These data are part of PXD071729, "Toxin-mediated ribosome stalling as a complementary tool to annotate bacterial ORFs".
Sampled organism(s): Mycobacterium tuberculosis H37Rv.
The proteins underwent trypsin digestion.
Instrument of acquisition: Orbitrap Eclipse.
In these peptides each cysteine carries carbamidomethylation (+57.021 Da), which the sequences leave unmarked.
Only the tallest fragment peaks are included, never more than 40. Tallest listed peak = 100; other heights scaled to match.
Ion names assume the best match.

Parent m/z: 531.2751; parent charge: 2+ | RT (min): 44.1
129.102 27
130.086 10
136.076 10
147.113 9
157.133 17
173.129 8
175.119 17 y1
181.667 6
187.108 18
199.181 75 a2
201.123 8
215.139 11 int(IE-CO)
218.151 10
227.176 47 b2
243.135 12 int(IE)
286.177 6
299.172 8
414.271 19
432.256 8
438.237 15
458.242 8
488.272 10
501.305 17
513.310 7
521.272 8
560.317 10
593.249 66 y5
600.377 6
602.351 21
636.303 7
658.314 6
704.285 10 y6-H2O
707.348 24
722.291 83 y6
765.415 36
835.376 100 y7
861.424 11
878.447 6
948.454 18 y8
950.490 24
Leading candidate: ILIEGSNCR
Reliability: confident, 99%
Mods: only the fixed ones; Calculated monoisotopic mass: 1060.5335 Da; Precursor error: +2.0 ppm; Matched intensity: 53%; Backbone bonds with an ion: 5 of 8; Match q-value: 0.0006; Protein match: 3-ketosteroid-9-alpha-monooxygenase, oxygenase component (kshA, P71875); Position in protein: 162-170; Neutral mass: 1060.536 Da; Order not fixed by the main ion series: G5-C8